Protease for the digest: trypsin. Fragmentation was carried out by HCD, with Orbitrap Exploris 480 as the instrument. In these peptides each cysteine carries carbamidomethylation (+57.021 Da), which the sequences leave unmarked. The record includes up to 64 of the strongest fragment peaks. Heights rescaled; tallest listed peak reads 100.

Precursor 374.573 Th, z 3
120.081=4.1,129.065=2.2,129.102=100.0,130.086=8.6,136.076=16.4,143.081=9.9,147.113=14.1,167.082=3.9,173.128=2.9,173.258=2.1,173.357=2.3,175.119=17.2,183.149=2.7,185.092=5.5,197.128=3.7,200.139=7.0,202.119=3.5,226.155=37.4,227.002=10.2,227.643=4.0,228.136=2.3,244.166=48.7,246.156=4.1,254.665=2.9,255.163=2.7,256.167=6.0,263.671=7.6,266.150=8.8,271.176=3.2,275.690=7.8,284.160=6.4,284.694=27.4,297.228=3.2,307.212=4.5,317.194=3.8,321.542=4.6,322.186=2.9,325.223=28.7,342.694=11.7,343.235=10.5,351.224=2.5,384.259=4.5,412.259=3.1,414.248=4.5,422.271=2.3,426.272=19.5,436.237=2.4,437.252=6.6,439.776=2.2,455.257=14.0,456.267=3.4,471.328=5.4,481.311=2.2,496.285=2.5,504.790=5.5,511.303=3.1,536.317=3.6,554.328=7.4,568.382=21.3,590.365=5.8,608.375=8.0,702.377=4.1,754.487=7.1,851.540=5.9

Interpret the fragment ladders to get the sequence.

Precursor m/z 374.573 at 3+ works out to 1120.697 Da neutral mass.

y series read C-terminus first; origin at water plus a proton (19.018):
y1 147.113: +128.095 = K
y2 244.166: +97.053 = P
y3 343.235: +99.069 = V
y4 471.328: +128.093 = K
y5 568.382: +97.054 = P
y7 754.487: +186.105 = a gap, perhaps S + V
y8 851.540: +97.053 = P
Spacing between the final y ion and MH+: 270.16 = an open gap

Start at 1.007 (a proton) and follow the b series from the N-terminus:
b2 143.081: +142.074 = possibly A + A
b3 271.176: +128.095 = K
b5 455.257: +184.081 = a gap, perhaps P + S
b6 554.328: +99.071 = V

The complement of y 754.487 lies 87.03 from b 455.257: S

These steps get as far as {142.074}KPSVPKVPK, leaving the gaps open.

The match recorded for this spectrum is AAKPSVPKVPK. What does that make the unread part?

- AA: calculated 142.074, observed 142.074
Calculated mass 1120.697 Da; observed 1120.697 Da.

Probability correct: 0.99
Matched peaks:
ion	m/z
y(1)-H2O+	129.102
y(1)-NH3+	130.086
b(2)+	143.081
y(1)+	147.113
y(2)-H2O+	226.155
b(5)++	228.136
y(2)+	244.166
int PSV-H2O	266.150
b(3)+	271.176
int PSV	284.160
y(5)++	284.694
b(7)-H2O++	317.194
y(3)-H2O+	325.223
y(3)+	343.235
int KPSV	412.259
y(8)++	426.272
b(5)-H2O+	437.252
b(9)++	439.776
b(5)+	455.257
y(4)+	471.328
y(9)-H2O++	481.311
b(6)-H2O+	536.317
b(6)+	554.328
y(5)+	568.382
int PSVPKV	608.375
y(7)+	754.487
y(8)+	851.540